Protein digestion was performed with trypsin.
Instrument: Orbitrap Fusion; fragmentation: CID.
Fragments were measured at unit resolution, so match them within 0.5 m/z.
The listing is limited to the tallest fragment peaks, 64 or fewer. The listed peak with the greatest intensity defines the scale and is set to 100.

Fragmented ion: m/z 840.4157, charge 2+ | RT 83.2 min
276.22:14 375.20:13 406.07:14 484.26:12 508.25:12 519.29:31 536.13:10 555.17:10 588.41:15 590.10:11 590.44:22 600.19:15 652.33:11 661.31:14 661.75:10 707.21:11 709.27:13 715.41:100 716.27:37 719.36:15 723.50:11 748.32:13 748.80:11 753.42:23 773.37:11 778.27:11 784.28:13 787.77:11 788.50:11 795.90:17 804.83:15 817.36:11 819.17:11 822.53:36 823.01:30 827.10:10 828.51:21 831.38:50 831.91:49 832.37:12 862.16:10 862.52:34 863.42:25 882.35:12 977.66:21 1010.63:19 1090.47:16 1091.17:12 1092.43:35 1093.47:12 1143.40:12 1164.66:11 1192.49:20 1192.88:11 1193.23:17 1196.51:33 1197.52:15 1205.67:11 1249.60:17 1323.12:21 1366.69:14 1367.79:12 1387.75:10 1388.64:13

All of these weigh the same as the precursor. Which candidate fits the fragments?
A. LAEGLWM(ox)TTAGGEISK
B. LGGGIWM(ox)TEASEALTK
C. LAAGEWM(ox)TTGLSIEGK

Choose A, LAEGLWM(ox)TTAGGEISK. Ion matches (b and y): 11 for A, 3 for B and 5 for C.

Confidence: almost certain
Labelled peaks: 484.26 b(5) | 590.44 y(6) | 652.33 b(6)-H2O | 661.31 y(7) | 748.32 y(14)^2+ | 817.36 b(7) | 831.38 precursor-H2O^2+ | 863.42 y(9) | 1090.47 b(10) | 1196.51 y(11) | 1197.52 y(11) isotope | 1366.69 y(13) | 1367.79 y(13) isotope